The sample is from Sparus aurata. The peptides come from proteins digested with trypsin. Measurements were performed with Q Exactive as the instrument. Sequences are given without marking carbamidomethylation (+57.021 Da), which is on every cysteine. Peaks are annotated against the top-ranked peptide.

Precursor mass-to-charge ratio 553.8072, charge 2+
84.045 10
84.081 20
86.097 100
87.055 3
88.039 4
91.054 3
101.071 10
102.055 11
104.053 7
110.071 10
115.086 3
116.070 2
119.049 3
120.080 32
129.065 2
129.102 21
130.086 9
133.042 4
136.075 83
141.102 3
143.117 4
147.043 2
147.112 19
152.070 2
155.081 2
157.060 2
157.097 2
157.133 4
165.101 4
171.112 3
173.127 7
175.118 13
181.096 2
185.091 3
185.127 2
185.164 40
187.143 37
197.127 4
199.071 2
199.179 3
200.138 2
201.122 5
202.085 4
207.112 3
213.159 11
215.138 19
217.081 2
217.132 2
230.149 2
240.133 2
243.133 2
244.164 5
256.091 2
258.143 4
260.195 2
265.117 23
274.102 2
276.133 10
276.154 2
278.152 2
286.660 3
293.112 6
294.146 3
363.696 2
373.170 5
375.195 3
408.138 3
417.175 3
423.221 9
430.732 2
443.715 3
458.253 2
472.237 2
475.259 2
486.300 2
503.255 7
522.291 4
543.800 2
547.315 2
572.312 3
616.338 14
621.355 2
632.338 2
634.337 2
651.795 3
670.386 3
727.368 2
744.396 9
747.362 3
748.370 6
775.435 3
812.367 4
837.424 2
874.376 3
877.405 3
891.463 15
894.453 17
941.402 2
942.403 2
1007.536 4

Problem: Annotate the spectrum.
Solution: y1 +K (147.11) | y2 +E (276.15) | y3 +F (423.22) | y4 +V (522.29) | y5 +V (621.36) | y7 +SE (837.42) | y8 +G (894.45) | y9 +L (1007.54) | b2 +VL (213.16) | y1-H2O (129.10) | y1-NH3 (130.09) | y2-H2O (258.14) | a2 (185.16) | int(GSE-H2O) (256.09) | int(GSE) (274.10) | int(GSEV) (373.17) | imm(E-H2O) (84.05) | imm(K-NH3) (84.08) | imm(L/I) (86.10) | imm(E) (102.06) | imm(F) (120.08)

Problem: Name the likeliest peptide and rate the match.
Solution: VLGSEVVFEK (confidence 99%)

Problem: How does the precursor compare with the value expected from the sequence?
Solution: By calculation the m/z is 553.8082, which means an error of -1.9 ppm.